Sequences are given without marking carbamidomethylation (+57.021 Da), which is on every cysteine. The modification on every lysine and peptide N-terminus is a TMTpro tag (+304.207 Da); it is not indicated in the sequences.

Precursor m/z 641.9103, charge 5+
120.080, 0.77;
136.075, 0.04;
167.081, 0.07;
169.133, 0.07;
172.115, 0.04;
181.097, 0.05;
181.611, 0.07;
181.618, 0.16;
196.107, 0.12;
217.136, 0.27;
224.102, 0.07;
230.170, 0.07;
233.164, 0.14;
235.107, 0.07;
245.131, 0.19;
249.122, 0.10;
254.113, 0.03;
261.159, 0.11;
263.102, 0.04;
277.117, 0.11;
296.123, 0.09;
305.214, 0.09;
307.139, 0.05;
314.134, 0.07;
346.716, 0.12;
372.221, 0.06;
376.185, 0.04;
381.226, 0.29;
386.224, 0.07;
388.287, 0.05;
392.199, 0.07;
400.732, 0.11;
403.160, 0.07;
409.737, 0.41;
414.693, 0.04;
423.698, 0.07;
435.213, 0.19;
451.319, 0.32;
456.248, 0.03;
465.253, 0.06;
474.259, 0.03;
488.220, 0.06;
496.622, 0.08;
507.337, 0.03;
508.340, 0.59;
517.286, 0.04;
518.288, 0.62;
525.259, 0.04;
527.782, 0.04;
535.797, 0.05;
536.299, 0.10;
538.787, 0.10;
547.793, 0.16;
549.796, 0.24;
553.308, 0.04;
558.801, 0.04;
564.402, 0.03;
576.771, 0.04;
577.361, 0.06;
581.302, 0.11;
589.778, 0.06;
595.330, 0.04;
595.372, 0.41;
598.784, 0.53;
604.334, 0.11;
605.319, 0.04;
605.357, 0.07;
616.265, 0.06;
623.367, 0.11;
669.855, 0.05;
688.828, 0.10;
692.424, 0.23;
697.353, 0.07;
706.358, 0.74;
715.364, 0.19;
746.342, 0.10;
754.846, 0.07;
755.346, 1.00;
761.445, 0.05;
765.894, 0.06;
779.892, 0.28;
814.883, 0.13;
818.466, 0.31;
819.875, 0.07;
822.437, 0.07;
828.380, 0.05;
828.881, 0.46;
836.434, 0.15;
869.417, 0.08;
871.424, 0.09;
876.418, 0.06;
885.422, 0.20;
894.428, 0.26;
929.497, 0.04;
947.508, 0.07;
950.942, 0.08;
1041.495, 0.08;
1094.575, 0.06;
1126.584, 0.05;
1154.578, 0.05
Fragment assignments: 451.319 y1 +K, 508.340 y2 +G, 595.372 y3 +S, 692.424 y4 +P, 346.716 y4++, 616.265 b3 +SGS[Phospho], 869.417 b5 +PR, 435.213 b5++, 598.784 b8++ +PTE, 755.346 b11++ +PTD, 828.881 b12++ +F, 885.422 b13++ +L, 950.942 b14++ +M, 577.361 y3-H2O, 761.445 y5-H3PO4, 381.226 y5-H3PO4++, 818.466 y6-H3PO4, 409.737 y6-H3PO4++, 947.508 y7-H3PO4, 474.259 y7-H3PO4++, 1094.575 y8-H3PO4, 547.793 y8-H3PO4++, 604.334 y9-H3PO4++, 669.855 y10-H3PO4++, 518.288 b3-H3PO4, 386.224 b5-H3PO4++, 525.259 b7-H2O++, 549.796 b8-H3PO4++, 589.778 b8-H2O++, 688.828 b10-H2O++, 706.358 b11-H3PO4++, 746.342 b11-H2O++, 779.892 b12-H3PO4++, 819.875 b12-H2O++, 836.434 b13-H3PO4++, 876.418 b13-H2O++, 217.136 internal LM-CO, 233.164 internal FL-CO, 235.107 internal DF-CO, 245.131 internal LM, 249.122 internal FE-CO, 261.159 internal FL, 263.102 internal DF, 277.117 internal FE, 296.123 internal PTD-H2O, 314.134 internal PTD, 376.185 internal DFL, 392.199 internal FLM, 581.302 internal PRPTE, 120.080 F immonium, 305.214 tag ion
Proposed peptide: SGS[Phospho]PRPTEPTDFLMLFEGS[Phospho]PSGK
Certainty: strong
Modifications: phosphorylation on S3 and phosphorylation on S19; Molecular formula: C123[13C]14H217N29[15N]4O48P2S; Matched intensity: 76%; Bonds covered: 11 of 22; Protein: Centrosomal protein of 131 kDa (CEP131, Q9UPN4); Species: Homo sapiens; Precursor neutral mass: 3204.515 Da; Residues whose order the peaks leave open: S1-S3, P4-R5, P6-E8, P9-D11, L15-S19

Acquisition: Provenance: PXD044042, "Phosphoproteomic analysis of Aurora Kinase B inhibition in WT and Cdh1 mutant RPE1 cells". The sample was obtained from Homo sapiens. Sample conditions: strain: RPE1; material: cells; tmt mix: wild type and Cdh1 mutant, barasertib and untreated. The digestion used trypsin. Instrument = Orbitrap Eclipse; fragmentation = HCD.